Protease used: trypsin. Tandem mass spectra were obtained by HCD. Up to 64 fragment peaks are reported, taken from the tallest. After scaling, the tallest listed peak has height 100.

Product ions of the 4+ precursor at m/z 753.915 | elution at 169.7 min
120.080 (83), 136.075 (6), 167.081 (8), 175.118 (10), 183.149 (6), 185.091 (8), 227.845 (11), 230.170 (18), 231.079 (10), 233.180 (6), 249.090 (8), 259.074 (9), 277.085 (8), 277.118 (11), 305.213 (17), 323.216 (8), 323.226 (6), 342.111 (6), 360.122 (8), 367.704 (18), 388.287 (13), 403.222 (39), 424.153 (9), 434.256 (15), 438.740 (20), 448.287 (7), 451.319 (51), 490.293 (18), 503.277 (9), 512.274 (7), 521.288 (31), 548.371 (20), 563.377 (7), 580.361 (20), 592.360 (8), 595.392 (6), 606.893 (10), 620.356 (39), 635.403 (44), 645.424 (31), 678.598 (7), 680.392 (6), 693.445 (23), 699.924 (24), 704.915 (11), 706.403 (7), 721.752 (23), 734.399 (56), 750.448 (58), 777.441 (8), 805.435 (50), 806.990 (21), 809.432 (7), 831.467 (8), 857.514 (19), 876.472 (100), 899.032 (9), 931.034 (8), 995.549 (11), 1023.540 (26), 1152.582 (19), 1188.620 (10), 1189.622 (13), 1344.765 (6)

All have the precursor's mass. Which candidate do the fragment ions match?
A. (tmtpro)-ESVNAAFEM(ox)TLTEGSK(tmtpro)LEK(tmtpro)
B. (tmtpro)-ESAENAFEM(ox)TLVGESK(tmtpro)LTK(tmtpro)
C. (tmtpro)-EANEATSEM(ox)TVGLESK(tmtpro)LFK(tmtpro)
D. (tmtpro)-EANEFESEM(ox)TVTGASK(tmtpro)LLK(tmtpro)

A, peptide (tmtpro)-ESVNAAFEM(ox)TLTEGSK(tmtpro)LEK(tmtpro). Matches (b and y ions) = 20 for A, 4 for B, 2 for C and 2 for D.

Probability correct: 99%
Annotated peaks:
451.319  y1+
580.361  y2+
693.445  y3+
563.377  y4++
606.893  y5++
635.403  y6++
699.924  y7++
750.448  y8++
806.990  y9++
857.514  y10++
931.034  y11++
995.549  y12++
434.256  b1+
521.288  b2+
620.356  b3+
734.399  b4+
805.435  b5+
876.472  b6+
1023.540  b7+
1152.582  b8+
899.032  y11-CH4SO++
1188.620  y16-NH3++
503.277  b2-H2O+
592.360  a3+
706.403  a4+
777.441  a5+
231.079  int. M(ox)T-H2O
249.090  int. M(ox)T
259.074  int. EM(ox)-H2O
277.085  int. EM(ox)
277.118  int. FE
424.153  int. FEM(ox)
120.080  imm. F
305.213  whole tag